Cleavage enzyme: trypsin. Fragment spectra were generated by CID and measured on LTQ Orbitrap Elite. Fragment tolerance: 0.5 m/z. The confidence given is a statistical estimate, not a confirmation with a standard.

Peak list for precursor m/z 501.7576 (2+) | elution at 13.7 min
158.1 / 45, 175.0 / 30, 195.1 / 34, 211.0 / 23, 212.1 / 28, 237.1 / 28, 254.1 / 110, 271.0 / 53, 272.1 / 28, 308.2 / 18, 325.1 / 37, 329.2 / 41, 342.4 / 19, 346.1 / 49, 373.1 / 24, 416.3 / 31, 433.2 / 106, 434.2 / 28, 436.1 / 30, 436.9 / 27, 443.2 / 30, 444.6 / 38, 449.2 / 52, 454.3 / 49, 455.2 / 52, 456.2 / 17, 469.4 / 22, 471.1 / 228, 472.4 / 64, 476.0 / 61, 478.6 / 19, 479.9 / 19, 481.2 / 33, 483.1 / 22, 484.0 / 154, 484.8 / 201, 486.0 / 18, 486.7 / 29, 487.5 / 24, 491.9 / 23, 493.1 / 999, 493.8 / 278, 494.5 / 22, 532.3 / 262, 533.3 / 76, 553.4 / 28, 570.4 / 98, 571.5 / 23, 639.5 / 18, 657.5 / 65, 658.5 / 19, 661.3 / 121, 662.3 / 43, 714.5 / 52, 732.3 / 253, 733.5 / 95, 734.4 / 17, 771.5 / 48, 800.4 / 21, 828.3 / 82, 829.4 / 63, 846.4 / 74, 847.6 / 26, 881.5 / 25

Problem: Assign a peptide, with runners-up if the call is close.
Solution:
  NRAEVSGGGR [high, 99%]

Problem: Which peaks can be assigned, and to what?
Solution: 175.0 -> y1, 346.1 -> y4, 433.2 -> y5, 532.3 -> y6, 661.3 -> y7, 732.3 -> y8, 471.1 -> b4, 570.4 -> b5, 828.3 -> b9, 158.1 -> y1-NH3, 254.1 -> b2-NH3, 325.1 -> b3-NH3, 454.3 -> b4-NH3, 443.2 -> a4, 800.4 -> a9, 493.1 -> precursor-H2O^2+, 434.2 -> y5 isotope, 533.3 -> y6 isotope, 571.5 -> b5 isotope, 662.3 -> y7 isotope, 733.5 -> y8 isotope

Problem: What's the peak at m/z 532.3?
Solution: Peak at m/z 532.3, assigned y6: the last 6 residues (VSGGGR), charge 1+.

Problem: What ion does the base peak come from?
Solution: What appears at m/z 493.1 is precursor-H2O^2+, namely the whole peptide after loss of water.

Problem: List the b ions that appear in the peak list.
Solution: b4, b5 and b9.

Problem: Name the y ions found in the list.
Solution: y1, y4, y5, y6, y7 and y8.